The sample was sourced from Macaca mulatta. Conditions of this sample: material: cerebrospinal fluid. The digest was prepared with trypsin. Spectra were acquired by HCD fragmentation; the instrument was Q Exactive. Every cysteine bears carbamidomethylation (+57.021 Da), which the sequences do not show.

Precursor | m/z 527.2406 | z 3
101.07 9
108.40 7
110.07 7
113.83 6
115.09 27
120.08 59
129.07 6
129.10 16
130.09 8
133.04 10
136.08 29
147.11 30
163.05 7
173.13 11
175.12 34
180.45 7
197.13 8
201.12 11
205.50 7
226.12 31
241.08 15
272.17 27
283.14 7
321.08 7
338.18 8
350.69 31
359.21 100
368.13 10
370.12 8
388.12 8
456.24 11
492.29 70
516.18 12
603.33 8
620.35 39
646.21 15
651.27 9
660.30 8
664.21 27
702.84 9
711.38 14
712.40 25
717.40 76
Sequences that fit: {"EEEEM[+15.9949]AGAPQGLFR": "90%"}
Elemental formula: C66H102N18O25S
Calculated monoisotopic mass: 1578.6984 Da
Mass error: +1.0 ppm
Intensity explained: 60%
Cleavages seen: 5 of 13
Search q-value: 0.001
Assignments:
y1 +R 175.12
y4 +GLF 492.29
y5 +Q 620.35
y6 +P 717.40
y6++ 359.21
b5 664.21
y5-NH3 603.33
y6-NH3++ 350.69
b2-H2O 241.08
b5-H2O 646.21
internal-AG 129.07
internal-PQ 226.12
internal-PQG 283.14
imm(Q) 101.07
imm(F) 120.08